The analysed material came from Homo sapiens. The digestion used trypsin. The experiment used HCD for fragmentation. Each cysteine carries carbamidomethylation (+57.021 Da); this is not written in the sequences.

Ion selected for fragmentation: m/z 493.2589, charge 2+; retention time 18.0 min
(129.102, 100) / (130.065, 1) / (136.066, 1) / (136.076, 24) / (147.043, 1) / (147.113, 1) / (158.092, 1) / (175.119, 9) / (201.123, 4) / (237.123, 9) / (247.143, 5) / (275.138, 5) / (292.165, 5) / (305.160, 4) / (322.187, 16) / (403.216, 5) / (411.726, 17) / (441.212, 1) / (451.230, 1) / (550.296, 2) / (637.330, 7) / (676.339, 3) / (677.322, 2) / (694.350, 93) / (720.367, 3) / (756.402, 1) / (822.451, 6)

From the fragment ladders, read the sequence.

Given a precursor m/z of 493.2589 and a charge of 2+, the neutral mass equals 984.503 Da.

y series, C-terminal residue first, counted from water plus a proton (19.018):
y1 175.119: +156.101 = R
y2 322.187: +147.068 = F
y3 451.230: +129.043 = E
y4 550.296: +99.066 = V
y5 637.330: +87.034 = S
y6 694.350: +57.020 = G
y7 822.451: +128.101 = K
From the final y ion to the whole peptide (MH+): 163.06 = Y

The matching peptide is YKGSVEFR; 984.503 Da is its calculated mass.

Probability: 0.99
Identified fragments:
136.076 imm Y
158.092 y1-NH3
175.119 y1
275.138 b2-NH3
292.165 b2
305.160 y2-NH3
322.187 y2
403.216 y7-NH3²⁺
411.726 y7²⁺
451.230 y3
550.296 y4
637.330 y5
676.339 y6-H2O
677.322 y6-NH3
694.350 y6
822.451 y7